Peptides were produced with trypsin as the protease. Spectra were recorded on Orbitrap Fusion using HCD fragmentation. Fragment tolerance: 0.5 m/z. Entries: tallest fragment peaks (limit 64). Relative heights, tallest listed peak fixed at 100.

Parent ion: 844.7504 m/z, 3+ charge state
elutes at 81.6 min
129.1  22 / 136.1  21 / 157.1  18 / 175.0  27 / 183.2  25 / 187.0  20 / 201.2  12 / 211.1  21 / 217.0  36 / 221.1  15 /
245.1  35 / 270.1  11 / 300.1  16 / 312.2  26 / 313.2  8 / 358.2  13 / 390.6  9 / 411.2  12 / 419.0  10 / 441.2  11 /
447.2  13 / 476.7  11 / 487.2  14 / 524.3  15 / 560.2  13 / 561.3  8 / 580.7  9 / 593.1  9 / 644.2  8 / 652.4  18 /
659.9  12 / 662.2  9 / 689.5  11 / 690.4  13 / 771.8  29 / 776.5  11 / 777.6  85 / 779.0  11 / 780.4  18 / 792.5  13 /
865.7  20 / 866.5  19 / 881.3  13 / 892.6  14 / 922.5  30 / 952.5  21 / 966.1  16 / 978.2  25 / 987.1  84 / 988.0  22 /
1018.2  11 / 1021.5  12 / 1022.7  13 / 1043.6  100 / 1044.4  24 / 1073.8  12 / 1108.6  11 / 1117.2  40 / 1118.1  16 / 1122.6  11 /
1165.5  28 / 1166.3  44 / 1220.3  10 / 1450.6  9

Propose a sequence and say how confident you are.
SDPFLEIFRMNDDATQQLVHR (0.99)

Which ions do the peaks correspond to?
312.2 is y2, 411.2 is y3, 524.3 is y4, 652.4 is y5, 780.4 is y6, 881.3 is y7, 952.5 is y8, 792.5 is y13^2, 922.5 is y15^2, 987.1 is y16^2, 1043.6 is y17^2, 1117.2 is y18^2, 777.6 is y19^3, 300.1 is b3, 447.2 is b4, 560.2 is b5, 689.5 is b6, 157.1 is y1-H2O or y2^2, 175.0 is y1 or a2, 476.7 is y12^3 or y8^2, 1165.5 is y19^2 or y10-NH3

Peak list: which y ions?
y2, y3, y4, y5, y6, y7, y8, y13, y15, y16, y17, y18 and y19.

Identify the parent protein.
Copine-4 (Cpne4, Q8BLR2), residues 175 to 195.